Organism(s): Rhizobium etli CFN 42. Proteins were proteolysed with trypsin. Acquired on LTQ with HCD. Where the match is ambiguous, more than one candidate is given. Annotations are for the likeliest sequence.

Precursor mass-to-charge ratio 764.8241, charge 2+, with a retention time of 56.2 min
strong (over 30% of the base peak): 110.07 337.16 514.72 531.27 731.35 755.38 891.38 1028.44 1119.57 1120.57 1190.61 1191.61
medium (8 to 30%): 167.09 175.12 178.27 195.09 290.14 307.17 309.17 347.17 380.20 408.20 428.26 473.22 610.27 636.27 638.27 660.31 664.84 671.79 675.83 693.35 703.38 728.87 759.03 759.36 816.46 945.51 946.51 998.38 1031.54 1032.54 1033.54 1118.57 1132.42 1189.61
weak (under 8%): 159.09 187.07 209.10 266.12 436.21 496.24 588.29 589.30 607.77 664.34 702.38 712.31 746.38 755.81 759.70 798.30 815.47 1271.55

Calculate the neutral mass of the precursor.
Multiplying (m/z − 1.00728) by 2 gives a neutral mass of 1527.634 Da.

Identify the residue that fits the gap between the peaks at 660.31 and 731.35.
The peaks are 71.04 apart, matching alanine (A) with residue mass 71.04.

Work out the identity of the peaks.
[(175.12, "y_1"), (531.27, "y_5"), (660.31, "y_6"), (731.35, "y_7"), (891.38, "y_8"), (1028.44, "y_9"), (514.72, "y_9++"), (607.77, "y_10++"), (1271.55, "y_11"), (636.27, "y_11++"), (671.79, "y_12++"), (187.07, "b_2"), (638.27, "b_6"), (798.30, "b_7"), (998.38, "b_9"), (610.27, "a_6"), (110.07, "imm. H"), (159.09, "imm. W")]

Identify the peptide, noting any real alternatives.
GEAGWHC(cam)AEGPMAR
Posterior probability: 99%
Next best: none close